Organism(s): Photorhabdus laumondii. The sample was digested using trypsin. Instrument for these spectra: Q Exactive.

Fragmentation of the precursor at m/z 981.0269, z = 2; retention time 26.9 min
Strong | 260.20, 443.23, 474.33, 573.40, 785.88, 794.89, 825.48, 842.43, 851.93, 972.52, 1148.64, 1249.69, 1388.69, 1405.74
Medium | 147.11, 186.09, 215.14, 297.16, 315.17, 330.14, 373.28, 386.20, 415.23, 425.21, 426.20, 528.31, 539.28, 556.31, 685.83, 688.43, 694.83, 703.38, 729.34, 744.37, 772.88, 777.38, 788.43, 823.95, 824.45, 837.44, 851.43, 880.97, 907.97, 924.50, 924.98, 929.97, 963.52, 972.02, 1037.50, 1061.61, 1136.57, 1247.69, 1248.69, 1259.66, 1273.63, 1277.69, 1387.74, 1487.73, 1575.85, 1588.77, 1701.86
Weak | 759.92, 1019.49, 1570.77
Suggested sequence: ISNAGIQESHVHDVTIIK
Match confidence: 99%
Chemical formula: C85H141N25O28; Calculated monoisotopic mass: 1960.0378 Da; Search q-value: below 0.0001; Taxon: Photorhabdus laumondii; Observed mass: 1960.039 Da
Labelled peaks: y1 at 147.11; y2 at 260.20; y3 at 373.28; y4 at 474.33; y5 at 573.40; y6 at 688.43; y7 at 825.48; y9 at 1061.61; y10 at 1148.64; y11 at 1277.69; y12 at 1405.74; y12 2+ at 703.38; y13 2+ at 759.92; y14 at 1575.85; y14 2+ at 788.43; y15 2+ at 823.95; y16 2+ at 880.97; b3 at 315.17; b4 at 386.20; b5 at 443.23; b6 at 556.31; b10 at 1037.50; b11 at 1136.57; b12 at 1273.63; b13 2+ at 694.83; b14 at 1487.73; b14 2+ at 744.37; b15 at 1588.77; b15 2+ at 794.89; b16 at 1701.86; b16 2+ at 851.43; b17 2+ at 907.97; y12-H2O at 1387.74; b3-H2O at 297.16; b5-H2O at 425.21; b5-NH3 at 426.20; b6-NH3 at 539.28; b10-H2O at 1019.49; b13-H2O 2+ at 685.83; b15-H2O at 1570.77; b15-H2O 2+ at 785.88; b16-H2O 2+ at 842.43; a5 at 415.23; a6 at 528.31; p-H2O 2+ at 972.02; p-NH3 2+ at 972.52; int(NA) at 186.09; int(TI) at 215.14; int(SNAG) at 330.14; y15 2+ M+1 at 824.45; b16 2+ M+1 at 851.93